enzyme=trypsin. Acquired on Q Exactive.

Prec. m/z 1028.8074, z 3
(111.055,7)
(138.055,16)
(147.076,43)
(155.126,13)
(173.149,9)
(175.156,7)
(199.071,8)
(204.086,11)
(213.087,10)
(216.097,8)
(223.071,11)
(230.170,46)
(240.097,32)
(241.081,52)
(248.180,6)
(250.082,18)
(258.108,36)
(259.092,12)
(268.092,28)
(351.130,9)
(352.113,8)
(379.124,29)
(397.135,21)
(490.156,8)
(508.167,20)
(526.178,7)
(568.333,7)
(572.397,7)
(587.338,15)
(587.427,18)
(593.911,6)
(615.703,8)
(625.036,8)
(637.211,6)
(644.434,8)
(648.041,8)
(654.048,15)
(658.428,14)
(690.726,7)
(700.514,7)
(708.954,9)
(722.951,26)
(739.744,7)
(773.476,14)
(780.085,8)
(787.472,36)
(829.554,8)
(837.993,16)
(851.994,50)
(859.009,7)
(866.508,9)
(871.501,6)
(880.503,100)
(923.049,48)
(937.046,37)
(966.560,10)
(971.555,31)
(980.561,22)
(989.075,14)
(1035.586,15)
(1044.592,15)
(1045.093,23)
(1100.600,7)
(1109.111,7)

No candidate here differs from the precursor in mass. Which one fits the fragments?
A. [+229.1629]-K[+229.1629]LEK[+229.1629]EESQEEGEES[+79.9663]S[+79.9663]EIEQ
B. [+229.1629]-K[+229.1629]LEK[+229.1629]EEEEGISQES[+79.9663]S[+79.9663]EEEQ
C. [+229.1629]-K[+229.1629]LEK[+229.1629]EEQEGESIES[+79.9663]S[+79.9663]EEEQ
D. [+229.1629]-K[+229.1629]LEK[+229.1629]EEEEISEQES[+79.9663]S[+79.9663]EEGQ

B = [+229.1629]-K[+229.1629]LEK[+229.1629]EEEEGISQES[+79.9663]S[+79.9663]EEEQ.

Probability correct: 90%
Interpreted peaks:
mz,ion
147.076,y1
216.097,internal SQ
230.170,whole tag
258.108,y2-H2O
259.092,y2-NH3
587.427,b1
593.911,b4(2+)
658.428,b5(2+)
700.514,b2
722.951,b6(2+)
787.472,b7(2+)
829.554,b3
851.994,b8(2+)
871.501,b9-H2O(2+)
880.503,b9(2+)
937.046,b10(2+)
971.555,b11-H2O(2+)
980.561,b11(2+)
1035.586,b12-H2O(2+)
1044.592,b12(2+)
1045.093,b12(2+) 13C
1100.600,b13-NH3(2+)
1109.111,b13(2+)